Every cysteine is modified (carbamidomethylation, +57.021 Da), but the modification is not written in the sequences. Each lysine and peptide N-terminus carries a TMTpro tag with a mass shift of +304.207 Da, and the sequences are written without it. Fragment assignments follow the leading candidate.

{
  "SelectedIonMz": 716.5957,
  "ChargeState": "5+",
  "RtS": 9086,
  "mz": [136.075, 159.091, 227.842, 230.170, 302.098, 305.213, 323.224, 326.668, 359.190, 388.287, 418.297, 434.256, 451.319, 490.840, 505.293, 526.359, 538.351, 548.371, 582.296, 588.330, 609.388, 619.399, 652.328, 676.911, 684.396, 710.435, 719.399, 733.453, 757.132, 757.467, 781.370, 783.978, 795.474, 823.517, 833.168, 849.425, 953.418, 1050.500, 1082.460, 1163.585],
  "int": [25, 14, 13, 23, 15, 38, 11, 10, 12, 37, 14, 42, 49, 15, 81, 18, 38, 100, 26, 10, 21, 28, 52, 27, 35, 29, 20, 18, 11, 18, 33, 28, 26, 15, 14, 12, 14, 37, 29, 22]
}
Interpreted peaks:
451.319: y1 +K
548.371: y2 +P
490.840: y3(2+) +K
526.359: y4(2+) +A
619.399: y5(2+) +W
676.911: y6(2+) +D
733.453: y7(2+) +L
783.978: y8(2+) +T
757.132: y12(3+)
795.474: y13(3+) +D
833.168: y14(3+) +I
434.256: b1 +E
505.293: b2 +A
652.328: b3 +M[Oxidation]
781.370: b4 +E
953.418: b6 +DG
1082.460: b7 +E
588.330: b3-64
302.098: internal EDG
719.399: internal DGNK
159.091: immonium W
305.213: whole tag
757.467: y12(3+) isotope
Sequence: EAM[Oxidation]EDGEIDGNKVTLDWAKPK
Confidence: secure, 99%
Modified residues: oxidation on M3
Molecular formula: C133[13C]28H260N30[15N]8O49S
Precursor mass error: -0.6 ppm
Bond coverage: 16 of 20
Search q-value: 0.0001
Organism: Homo sapiens
Observed mass: 3577.942 Da
Probable second peptide in the scan: INSDDSNLYLTASK (3+), giving y2 538.351, y3 609.388, y4 710.435, y5 823.517, b5 849.425, b7 1050.500, b8 1163.585

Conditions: Organism of origin: Homo sapiens. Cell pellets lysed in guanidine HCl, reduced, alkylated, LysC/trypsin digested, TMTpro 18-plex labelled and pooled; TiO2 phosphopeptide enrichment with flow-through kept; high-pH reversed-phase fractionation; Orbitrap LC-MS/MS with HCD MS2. The sample: method: TMTpro 18-plex, Orbitrap HCD MS2. The digestion used trypsin. Fragmentation type: HCD.